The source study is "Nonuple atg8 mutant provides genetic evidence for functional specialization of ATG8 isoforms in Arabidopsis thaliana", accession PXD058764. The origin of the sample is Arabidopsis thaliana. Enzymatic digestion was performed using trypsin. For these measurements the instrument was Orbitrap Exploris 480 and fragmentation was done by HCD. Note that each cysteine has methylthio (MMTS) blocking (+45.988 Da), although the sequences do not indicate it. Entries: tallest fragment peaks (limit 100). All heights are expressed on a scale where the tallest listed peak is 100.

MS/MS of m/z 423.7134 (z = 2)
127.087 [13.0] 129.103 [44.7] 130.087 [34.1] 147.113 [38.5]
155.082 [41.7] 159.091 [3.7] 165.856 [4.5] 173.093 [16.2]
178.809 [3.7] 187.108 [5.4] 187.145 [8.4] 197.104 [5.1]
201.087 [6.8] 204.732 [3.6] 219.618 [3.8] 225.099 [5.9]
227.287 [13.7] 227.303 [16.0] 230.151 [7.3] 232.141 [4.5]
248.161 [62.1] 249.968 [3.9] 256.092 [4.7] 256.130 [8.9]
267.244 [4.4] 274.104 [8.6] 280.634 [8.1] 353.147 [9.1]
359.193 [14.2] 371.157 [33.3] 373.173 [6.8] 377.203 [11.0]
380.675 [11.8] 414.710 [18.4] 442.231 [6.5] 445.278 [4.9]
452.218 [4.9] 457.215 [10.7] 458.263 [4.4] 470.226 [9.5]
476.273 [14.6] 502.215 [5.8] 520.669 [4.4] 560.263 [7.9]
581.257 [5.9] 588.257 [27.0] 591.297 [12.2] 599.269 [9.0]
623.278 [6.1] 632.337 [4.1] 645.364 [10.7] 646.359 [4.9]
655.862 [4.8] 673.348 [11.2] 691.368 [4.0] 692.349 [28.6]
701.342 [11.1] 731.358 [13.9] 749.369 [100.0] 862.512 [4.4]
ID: PGTDVETK [99%]
Modifications: none
Calculated monoisotopic mass: 845.4131 Da
Mass error: -1.0 ppm
Cleavages seen: 7 of 7
Residues the ladder does not order: none
Peak labels:
  147.11 y1
  248.16 y2
  377.20 y3
  476.27 y4
  591.30 y5
  692.35 y6
  749.37 y7
  155.08 b2
  256.13 b3
  371.16 b4
  470.23 b5
  599.27 b6
  129.10 y1-H2O
  130.09 y1-NH3
  230.15 y2-H2O
  359.19 y3-H2O
  458.26 y4-H2O
  731.36 y7-H2O
  353.15 b4-H2O
  452.22 b5-H2O
  581.26 b6-H2O
  127.09 a2
  442.23 a5
  414.71 precursor-H2O++
  256.09 internal-GTD-H2O
  274.10 internal-GTD
  373.17 internal-GTDV